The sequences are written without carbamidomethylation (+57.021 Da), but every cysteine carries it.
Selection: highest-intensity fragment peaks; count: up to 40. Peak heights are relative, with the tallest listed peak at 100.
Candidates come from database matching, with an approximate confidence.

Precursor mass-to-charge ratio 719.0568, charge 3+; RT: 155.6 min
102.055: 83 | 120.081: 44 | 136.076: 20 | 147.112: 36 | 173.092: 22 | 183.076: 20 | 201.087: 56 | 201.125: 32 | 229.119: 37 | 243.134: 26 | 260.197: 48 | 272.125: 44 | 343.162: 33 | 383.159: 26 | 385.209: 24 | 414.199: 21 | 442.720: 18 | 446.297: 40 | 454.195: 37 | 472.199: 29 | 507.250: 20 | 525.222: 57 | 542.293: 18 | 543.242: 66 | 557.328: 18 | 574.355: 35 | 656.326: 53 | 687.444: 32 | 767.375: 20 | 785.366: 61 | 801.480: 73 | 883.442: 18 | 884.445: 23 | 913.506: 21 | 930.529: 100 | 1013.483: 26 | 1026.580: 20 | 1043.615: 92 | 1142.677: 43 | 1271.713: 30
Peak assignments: y1+ (147.112), y2+ (260.197), y4+ (446.297), y5+ (574.355), y6+ (687.444), y7+ (801.480), y8+ (930.529), y9+ (1043.615), y10+ (1142.677), y11+ (1271.713), b2+ (201.087), b3+ (272.125), b5+ (472.199), b6+ (543.242), b7+ (656.326), b8+ (785.366), b9+ (884.445), b10+ (1013.483), y5-NH3+ (557.328), y8-NH3+ (913.506), y9-NH3+ (1026.580), b2-H2O+ (183.076), b4-H2O+ (383.159), b5-H2O+ (454.195), b6-H2O+ (525.222), a1+ (102.055), a2+ (173.092), int(Q(deam)V-CO) (201.125), int(Q(deam)V) (229.119), int(IQ(deam)) (243.134), int(AAEA) (343.162), int(EAAI) (385.209)
Hits:
1. EAAEAAIQ(deam)VEVLENLQSVLK (95%)
Modified residues: deamidation on Q8; Chemical formula: C94H159N23O34; Precursor mass error: +3.1 ppm; Matched intensity: 88%; Backbone bonds with an ion: 16 of 19; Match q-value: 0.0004; Protein match: ATP synthase subunit delta, mitochondrial (ATP16, Q12165); Position in protein: 141-160; Protein's organism: Saccharomyces cerevisiae; Precursor neutral mass: 2154.149 Da

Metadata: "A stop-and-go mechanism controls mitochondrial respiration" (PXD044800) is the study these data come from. The sample is from Saccharomyces cerevisiae. Mitochondria solubilised in digitonin for blue-native PAGE slices, or in Laemmli buffer for SDS-PAGE sections; in-gel tryptic digestion; nano-LC C18 reversed phase; Orbitrap Exploris 480, positive mode, data-dependent HCD MS/MS, label-free. Experimental condition: material: mitochondria. The digestion used trypsin. The measurements were made on Orbitrap Exploris 480.